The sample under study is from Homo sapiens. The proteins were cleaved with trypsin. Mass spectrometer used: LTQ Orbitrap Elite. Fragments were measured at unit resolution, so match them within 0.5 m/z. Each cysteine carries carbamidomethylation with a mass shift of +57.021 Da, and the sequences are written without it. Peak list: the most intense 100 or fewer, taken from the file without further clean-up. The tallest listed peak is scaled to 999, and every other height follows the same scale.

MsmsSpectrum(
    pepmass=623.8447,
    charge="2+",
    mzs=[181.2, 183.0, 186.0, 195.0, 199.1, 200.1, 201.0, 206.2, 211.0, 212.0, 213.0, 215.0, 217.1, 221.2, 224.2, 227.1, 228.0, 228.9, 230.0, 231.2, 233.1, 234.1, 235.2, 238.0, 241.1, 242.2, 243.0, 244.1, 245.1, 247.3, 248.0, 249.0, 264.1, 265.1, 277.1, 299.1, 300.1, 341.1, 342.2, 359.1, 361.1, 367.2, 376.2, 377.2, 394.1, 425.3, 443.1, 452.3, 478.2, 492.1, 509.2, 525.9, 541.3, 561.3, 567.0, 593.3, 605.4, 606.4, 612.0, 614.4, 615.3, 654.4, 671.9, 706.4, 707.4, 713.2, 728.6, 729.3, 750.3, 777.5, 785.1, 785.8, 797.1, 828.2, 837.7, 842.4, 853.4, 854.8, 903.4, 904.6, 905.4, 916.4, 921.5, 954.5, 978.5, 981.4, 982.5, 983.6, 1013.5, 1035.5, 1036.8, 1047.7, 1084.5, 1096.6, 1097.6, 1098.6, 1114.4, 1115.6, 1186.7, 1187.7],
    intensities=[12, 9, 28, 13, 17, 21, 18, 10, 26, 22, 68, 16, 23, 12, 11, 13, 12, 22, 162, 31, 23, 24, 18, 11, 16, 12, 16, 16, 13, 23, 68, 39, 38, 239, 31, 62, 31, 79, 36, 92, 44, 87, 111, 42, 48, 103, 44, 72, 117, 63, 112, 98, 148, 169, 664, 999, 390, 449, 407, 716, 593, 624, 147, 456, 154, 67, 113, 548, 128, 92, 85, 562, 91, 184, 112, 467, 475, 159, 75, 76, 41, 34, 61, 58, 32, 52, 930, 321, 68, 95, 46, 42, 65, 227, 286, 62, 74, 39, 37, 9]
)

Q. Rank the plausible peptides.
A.
1. R[Label:13C(6)]APFDLFENK[Label:2H(4)] - very strong, 99%

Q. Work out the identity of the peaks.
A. 593.3 b5, 982.5 b8, 614.4 precursor-H2O(2+), 654.4 y5, 853.4 b7, 706.4 b6, 983.6 b8 13C, 265.1 y2, 1096.6 b9, 707.4 b6 13C, 541.3 y4, 478.2 b4, 376.2 y3-H2O or y6-H2O(2+), 248.0 y2-NH3, 1013.5 y8, 1084.5 y9, 954.5 a8, 394.1 y3, 916.4 y7, 234.1 b2, 217.1 b2-NH3, 247.3 y2-H2O, 206.2 a2

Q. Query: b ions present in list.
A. b2, b4, b5, b6, b7, b8 and b9.

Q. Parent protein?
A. Heat shock protein HSP 90-beta (HSP90AB1, P08238), residues 338 to 347 (not unique: other genes encoding it, 1).